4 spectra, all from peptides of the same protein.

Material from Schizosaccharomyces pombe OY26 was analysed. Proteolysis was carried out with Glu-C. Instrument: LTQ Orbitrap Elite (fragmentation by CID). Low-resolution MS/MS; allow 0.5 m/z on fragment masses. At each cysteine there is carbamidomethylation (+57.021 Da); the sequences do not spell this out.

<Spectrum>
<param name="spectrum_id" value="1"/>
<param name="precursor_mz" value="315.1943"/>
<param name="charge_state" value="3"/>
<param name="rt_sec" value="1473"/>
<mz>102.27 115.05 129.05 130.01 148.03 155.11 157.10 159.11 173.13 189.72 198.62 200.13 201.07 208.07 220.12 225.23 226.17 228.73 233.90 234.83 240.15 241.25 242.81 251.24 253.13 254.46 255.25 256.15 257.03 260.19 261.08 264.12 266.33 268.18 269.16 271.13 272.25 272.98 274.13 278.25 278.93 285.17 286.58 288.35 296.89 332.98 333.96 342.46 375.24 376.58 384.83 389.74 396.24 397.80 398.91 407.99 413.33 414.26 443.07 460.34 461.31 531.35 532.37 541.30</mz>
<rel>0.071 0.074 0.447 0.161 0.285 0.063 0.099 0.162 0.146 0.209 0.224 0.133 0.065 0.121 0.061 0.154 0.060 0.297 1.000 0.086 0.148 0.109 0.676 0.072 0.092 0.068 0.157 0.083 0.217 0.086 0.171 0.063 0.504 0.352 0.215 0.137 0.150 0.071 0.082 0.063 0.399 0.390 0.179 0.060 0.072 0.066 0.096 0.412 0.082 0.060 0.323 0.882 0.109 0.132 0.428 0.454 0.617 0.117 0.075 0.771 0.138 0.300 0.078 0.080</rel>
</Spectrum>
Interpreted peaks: 148.03: y1, 261.08: y2, 460.34: y4, 531.35: y5, 266.33: y5++, 285.17: b2, 413.33: b3, 242.81: b4++, 278.25: b5++, 342.46: b6++, 398.91: b7++, 268.18: b2-NH3, 396.24: b3-NH3, 129.05: a1, 414.26: b3 M+1, 461.31: y4 M+1, 532.37: y5 M+1
Proposed sequence: RQKAAKLE, 0.99

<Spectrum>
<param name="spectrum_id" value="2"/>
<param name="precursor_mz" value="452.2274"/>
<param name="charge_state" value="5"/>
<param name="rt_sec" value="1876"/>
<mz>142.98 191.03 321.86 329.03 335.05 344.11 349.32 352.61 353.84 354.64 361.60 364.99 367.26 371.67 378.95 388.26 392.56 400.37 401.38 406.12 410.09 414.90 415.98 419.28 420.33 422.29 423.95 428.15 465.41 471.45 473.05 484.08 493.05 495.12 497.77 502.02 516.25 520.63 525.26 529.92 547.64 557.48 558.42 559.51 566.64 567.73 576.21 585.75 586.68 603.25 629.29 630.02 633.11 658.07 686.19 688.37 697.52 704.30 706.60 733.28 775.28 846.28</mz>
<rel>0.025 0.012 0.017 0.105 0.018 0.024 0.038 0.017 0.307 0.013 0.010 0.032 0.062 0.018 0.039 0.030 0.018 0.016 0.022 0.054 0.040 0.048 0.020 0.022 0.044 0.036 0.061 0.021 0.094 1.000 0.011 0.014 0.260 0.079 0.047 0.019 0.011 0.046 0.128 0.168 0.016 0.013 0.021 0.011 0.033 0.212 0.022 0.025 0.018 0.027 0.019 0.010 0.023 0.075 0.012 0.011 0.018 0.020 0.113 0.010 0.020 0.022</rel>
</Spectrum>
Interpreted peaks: 493.05: y8++, 658.07: y12++, 706.60: y13++, 471.45: y13+++, 142.98: b2, 775.28: b8, 846.28: b9, 465.41: y13-H2O+++
Proposed sequence: AAQSKDSSAPGSGEPRPKTEKE, 0.99

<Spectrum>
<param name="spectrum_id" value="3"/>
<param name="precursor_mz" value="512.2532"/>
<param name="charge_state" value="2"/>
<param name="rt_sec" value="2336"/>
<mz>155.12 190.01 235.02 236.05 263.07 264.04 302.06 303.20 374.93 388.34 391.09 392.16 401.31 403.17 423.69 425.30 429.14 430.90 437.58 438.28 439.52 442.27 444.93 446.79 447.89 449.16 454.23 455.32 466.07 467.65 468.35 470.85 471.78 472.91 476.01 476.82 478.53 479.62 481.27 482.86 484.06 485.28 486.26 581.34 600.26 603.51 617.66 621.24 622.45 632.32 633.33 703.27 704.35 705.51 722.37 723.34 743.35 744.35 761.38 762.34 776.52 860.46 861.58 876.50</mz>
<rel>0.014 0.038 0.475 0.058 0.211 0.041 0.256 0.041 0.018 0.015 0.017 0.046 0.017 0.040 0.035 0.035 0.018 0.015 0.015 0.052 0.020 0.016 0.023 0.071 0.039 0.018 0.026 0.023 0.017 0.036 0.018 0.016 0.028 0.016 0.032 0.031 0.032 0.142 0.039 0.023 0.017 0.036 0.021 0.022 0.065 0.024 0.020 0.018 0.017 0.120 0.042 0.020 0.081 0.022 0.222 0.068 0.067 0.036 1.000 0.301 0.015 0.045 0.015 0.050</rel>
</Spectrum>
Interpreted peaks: 302.06: y3, 403.17: y4, 632.32: y6, 761.38: y7, 860.46: y8, 263.07: b2, 392.16: b3, 722.37: b6, 876.50: b8, 743.35: y7-H2O, 704.35: b6-H2O, 235.02: a2, 633.33: y6 M+1, 705.51: b6-H2O M+1, 723.34: b6 M+1, 762.34: y7 M+1, 861.58: y8 M+1
Proposed sequence: YVEKTTPGE, 0.99

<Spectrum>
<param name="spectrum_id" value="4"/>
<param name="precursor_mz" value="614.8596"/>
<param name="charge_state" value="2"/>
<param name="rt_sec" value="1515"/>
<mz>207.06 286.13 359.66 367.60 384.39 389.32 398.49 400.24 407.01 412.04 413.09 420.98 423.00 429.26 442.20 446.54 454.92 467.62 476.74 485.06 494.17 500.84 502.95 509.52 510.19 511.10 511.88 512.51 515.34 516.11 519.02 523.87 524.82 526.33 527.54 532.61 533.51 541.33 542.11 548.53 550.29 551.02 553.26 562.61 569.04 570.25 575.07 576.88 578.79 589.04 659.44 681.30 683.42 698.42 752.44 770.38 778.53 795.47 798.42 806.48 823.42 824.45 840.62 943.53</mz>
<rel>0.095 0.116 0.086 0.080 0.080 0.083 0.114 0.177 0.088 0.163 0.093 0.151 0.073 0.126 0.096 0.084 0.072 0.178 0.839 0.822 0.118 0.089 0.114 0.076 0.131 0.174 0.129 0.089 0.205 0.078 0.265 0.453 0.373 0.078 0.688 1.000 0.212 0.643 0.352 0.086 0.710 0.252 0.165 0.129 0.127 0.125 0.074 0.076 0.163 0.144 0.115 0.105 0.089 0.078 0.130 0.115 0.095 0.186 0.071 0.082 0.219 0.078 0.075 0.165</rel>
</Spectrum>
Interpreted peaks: 389.32: y3, 659.44: y6, 943.53: y8, 286.13: b2, 442.20: b3, 698.42: b5, 840.62: b7, 485.06: b8++, 541.33: b9++, 553.26: b4-NH3, 681.30: b5-NH3, 752.44: b6-NH3, 823.42: b7-NH3, 824.45: b7-NH3 M+1
Proposed sequence: RERQKAAKLE, 0.99

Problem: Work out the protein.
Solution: Valine--tRNA ligase (vas2, O75005).

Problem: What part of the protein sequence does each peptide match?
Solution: AAQSKDSSAPGSGEPRPKTEKE (8-29), RERQKAAKLE (32-41), RQKAAKLE (34-41), YVEKTTPGE (74-82).

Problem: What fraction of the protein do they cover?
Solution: The coverage comes to 41 of 980 residues, or 4%.